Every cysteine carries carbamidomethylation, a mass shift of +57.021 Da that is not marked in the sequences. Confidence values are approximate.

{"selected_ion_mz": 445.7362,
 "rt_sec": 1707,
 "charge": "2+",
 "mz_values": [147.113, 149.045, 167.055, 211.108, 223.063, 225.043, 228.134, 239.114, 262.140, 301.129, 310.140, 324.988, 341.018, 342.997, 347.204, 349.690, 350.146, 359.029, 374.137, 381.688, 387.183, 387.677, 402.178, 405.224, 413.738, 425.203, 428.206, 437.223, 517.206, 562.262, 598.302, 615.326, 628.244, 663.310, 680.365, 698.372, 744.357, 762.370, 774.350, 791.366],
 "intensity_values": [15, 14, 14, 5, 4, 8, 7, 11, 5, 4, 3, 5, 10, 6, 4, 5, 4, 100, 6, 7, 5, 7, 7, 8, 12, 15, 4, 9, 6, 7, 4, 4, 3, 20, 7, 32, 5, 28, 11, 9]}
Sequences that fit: {"KPEM(ox)IEK": "fairly high"}
Chemical formula: C38H67N9O13S | Monoisotopic mass: 889.4579 Da | Precursor mass error: -0.1 ppm | Explained intensity: 27% | Bond coverage: 2 of 6 | Residues the ladder does not order: P2-E6
Annotated peaks:
- y1, 147.113
- y6-CH4SO^2, 349.690
- y6^2, 381.688
- prec-CH4SO^2, 413.738
- prec-NH3^2, 437.223
- b6-CH4SO, 680.365
- y6-CH4SO, 698.372
- b6, 744.357
- y6, 762.370

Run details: Recorded for this sample: organism: Bdellovibrio bacteriovorus; material: cells; extract: whole cell extract; method: Q Exactive, HCD, 120 min gradient. The proteins were cleaved with trypsin. The method of fragmentation was HCD.